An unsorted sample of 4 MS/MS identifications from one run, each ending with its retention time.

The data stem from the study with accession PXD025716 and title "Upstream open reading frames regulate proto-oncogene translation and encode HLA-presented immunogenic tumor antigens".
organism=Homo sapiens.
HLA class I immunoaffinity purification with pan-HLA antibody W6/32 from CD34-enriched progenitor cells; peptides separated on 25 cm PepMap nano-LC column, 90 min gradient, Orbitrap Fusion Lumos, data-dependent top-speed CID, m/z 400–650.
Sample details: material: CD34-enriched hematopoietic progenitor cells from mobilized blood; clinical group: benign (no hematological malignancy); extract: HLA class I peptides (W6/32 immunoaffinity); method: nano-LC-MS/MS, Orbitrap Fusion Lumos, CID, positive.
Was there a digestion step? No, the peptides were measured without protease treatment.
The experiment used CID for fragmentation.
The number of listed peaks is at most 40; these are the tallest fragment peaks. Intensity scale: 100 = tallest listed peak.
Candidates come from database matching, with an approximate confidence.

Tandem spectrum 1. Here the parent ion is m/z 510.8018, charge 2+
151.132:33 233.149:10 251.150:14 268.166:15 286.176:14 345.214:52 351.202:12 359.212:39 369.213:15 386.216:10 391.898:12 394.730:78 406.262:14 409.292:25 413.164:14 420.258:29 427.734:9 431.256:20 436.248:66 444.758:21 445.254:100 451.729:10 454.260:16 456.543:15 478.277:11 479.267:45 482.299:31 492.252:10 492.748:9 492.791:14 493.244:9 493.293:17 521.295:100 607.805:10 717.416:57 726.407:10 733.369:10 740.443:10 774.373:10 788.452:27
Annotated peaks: 233.15 = y2+ | 268.17 = PVA internal | 286.18 = y3-H2O+ | 359.21 = b6++ | 369.21 = PVAT internal | 386.22 = b7-NH3++ | 394.73 = b7++ | 436.25 = b8-H2O++ | 445.25 = b8++ | 454.26 = y8++ | 482.30 = y5-H2O+ | 521.30 = b4+ | 717.42 = b6+ | 788.45 = b7+
Assignment: LRNHPVATL
Estimated confidence: 99%
Eluted at 21.1 min

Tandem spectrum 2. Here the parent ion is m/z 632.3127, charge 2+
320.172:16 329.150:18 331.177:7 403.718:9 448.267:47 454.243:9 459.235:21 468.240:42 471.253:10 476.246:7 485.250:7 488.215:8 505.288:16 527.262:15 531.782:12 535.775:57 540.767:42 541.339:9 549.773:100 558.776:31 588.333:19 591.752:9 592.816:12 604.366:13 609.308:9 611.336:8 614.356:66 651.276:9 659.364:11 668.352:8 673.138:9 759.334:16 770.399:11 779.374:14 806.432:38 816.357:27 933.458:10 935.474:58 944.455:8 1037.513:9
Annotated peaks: 320.17 = b2+ | 329.15 = y2+ | 403.72 = b7++ | 448.27 = b3+ | 459.24 = b8-H2O++ | 468.24 = b8++ | 505.29 = b4+ | 540.77 = b9-H2O++ | 549.77 = b9++ | 659.36 = b6+ | 759.33 = y6+ | 806.43 = b7+ | 816.36 = y7+ | 935.47 = b8+ | 944.46 = y8+
Assignment: RYKGPGFEYF
Estimated confidence: 99%
Eluted at 47.5 min

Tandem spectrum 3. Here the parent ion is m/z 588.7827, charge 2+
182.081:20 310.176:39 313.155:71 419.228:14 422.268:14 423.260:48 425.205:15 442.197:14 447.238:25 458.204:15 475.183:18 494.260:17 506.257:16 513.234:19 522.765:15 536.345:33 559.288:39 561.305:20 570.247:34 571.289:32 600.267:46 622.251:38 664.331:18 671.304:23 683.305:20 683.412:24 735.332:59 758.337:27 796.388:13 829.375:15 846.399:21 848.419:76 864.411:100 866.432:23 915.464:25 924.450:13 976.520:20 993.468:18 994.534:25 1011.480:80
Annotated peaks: 313.16 = y2+ | 419.23 = b4+ | 442.20 = y3+ | 506.26 = b5+ | 513.23 = y4+ | 559.29 = b6-H2O+ | 600.27 = y5+ | 664.33 = b7+ | 671.30 = y6+ | 758.34 = y7+ | 829.38 = y8+ | 846.40 = b9-H2O+ | 864.41 = b9+ | 993.47 = b10-H2O+ | 1011.48 = b10+
Assignment: YLAASASAEFF
Estimated confidence: 99%
Probable co-eluting peptide: EESFFILKY (2+, m/z 588.30): 182.08 = y1+ | 310.18 = y2+ | 423.26 = y3+ | 536.35 = y4+ | 683.41 = y5+ | 866.43 = b7+
Eluted at 74.7 min

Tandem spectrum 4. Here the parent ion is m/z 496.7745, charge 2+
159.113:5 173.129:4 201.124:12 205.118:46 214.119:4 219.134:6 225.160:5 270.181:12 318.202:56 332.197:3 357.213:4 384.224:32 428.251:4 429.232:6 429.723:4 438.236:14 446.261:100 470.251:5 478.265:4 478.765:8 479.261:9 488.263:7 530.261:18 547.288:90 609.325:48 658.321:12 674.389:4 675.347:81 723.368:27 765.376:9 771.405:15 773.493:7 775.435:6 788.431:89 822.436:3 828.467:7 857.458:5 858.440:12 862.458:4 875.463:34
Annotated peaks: 173.13 = IS-CO internal | 201.12 = IS internal | 205.12 = y2+ | 214.12 = VN internal | 270.18 = b3+ | 318.20 = y3+ | 384.22 = b4+ | 428.25 = y4-H2O+ | 429.23 = y4-NH3+ | 446.26 = y4+ | 488.26 = parent-NH3++ | 530.26 = b5-NH3+ | 547.29 = b5+ | 609.33 = y5+ | 658.32 = b6-NH3+ | 675.35 = b6+ | 723.37 = y6+ | 771.41 = b7-NH3+ | 788.43 = b7+ | 822.44 = y7+ | 857.46 = b8-H2O+ | 858.44 = b8-NH3+ | 875.46 = b8+
Assignment: GLVNYQISV
Estimated confidence: 99%
Eluted at 68.3 min